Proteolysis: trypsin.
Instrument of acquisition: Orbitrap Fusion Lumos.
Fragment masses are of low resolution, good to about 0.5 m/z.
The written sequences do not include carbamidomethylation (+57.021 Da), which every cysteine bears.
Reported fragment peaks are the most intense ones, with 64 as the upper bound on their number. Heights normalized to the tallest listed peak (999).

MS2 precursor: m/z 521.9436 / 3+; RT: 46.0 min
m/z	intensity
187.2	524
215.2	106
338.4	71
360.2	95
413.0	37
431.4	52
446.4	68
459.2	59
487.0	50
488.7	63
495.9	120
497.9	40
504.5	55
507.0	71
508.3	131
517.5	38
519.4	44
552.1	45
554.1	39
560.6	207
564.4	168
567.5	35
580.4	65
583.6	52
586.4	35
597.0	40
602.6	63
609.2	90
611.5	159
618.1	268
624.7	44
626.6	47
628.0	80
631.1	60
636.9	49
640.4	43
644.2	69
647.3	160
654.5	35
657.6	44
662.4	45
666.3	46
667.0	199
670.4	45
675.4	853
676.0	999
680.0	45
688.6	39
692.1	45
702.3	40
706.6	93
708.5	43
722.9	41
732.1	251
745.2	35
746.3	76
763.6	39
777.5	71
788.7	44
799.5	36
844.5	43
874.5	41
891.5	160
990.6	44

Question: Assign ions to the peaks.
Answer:
ion	m/z
y3 +QRK	431.4
y5 +FK	706.6
y6 +A	777.5
y7 +N	891.5
y7++	446.4
y8 +V	990.6
y8++	495.9
y9++ +E	560.6
y10++ +D	618.1
y11++ +D	675.4
y12++ +L	732.1
b2 +TL	215.2
b10++	567.5
a2	187.2
y10-H2O++ or y10-NH3++	609.2

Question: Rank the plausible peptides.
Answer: TLDDEVNAFKQRK (confidence 99%)

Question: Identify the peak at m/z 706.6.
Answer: Peak m/z 706.6 -> y5: the last 5 residues (FKQRK), charge 1+.

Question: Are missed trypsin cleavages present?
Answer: Count: 2. Location: after K10 and R12.